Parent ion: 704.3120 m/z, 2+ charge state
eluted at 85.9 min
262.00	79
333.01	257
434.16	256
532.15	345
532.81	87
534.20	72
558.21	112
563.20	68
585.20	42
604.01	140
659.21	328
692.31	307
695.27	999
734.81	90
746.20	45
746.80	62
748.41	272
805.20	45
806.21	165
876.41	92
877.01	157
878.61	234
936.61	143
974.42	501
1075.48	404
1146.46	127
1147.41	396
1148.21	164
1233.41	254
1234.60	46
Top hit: GMDDLALEETASR, probability 0.99
PTMs: none
Elemental formula: C56H94N16O24S
Theoretical neutral mass: 1406.6348 Da
Precursor mass error: -18.0 ppm
Taxon: Desulfococcus multivorans
Measured neutral mass: 1406.609 Da
Order taken from the database: G1-L5, A6-L7
Peak annotations: 262.00 is y2 +SR, 333.01 is y3 +A, 434.16 is y4 +T, 563.20 is y5 +E, 692.31 is y6 +E, 876.41 is y8 +AL, 532.15 is b5, 974.42 is b9, 1075.48 is b10 +T, 1146.46 is b11 +A, 1233.41 is b12 +S, 585.20 is b6-H2O, 695.27 is precursor-H2O++, 1234.60 is b12 isotope

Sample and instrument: organism=Desulfococcus multivorans DSM 2059. Conditions of this sample: strain: 1be1 (DSM 2059); material: cells; extract: whole-cell lysate, tryptic digest (soluble proteins, shotgun). Digested with trypsin. Spectrometer: Bruker Daltonics amaZon series. Fragment tolerance: 0.5 m/z.